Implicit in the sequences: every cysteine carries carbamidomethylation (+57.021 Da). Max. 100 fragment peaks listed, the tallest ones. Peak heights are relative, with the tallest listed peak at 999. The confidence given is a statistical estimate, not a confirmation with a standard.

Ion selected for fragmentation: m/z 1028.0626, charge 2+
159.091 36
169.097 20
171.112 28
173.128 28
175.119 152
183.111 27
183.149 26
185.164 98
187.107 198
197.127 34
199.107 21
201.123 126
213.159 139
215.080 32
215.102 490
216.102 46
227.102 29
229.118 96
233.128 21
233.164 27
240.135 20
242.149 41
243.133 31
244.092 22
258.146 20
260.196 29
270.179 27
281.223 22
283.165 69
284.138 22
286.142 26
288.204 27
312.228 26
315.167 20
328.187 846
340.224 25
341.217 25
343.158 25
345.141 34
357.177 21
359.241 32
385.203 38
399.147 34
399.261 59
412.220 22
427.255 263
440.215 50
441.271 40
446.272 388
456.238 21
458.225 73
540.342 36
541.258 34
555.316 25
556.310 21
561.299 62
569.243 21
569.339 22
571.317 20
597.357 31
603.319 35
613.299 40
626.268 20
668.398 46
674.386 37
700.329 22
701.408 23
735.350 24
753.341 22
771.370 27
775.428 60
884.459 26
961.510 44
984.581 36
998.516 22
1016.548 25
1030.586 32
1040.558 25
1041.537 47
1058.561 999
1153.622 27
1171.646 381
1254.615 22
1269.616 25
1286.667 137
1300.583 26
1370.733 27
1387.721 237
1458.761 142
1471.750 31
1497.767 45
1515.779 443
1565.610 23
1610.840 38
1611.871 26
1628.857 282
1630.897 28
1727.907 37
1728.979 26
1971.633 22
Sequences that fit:
- DVLVLGATN(deam)IPWTLDSAIR, high, 99%
Calculated monoisotopic mass: 2054.1048 Da
Explained intensity: 79%
Backbone bonds with an ion: 17 of 18
Ions assigned:
immonium W 159.09
LG internal 171.11
y1 175.12
VL-CO internal 185.16
a2 187.11
N(deam)I-CO internal 201.12
VL internal 213.16
b2 215.10
N(deam)I internal 229.12
LGA internal 242.15
VLG internal 270.18
PW internal 284.14
y2 288.20
VLV internal 312.23
b3 328.19
VLGA internal 341.22
GATN(deam) internal 345.14
y3 359.24
a4 399.26
b4 427.26
y4 446.27
b5 540.34
y5 561.30
b6 597.36
PWTLD internal 613.30
b7 668.40
y6 674.39
PWTLDS internal 700.33
y7 775.43
y8 961.51
y9-H2O 1040.56
y9-NH3 1041.54
y9 1058.56
y10 1171.65
y11 1286.67
y12 1387.72
y13 1458.76
y14-H2O 1497.77
y14 1515.78
y15-H2O 1610.84
y15 1628.86

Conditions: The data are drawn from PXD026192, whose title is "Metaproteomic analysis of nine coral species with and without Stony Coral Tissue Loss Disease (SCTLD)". The sample: organism: Meandrina meandrites; material: coral nubbin (tissue with skeleton). The digesting enzyme was trypsin. Instrument = Orbitrap Fusion Lumos.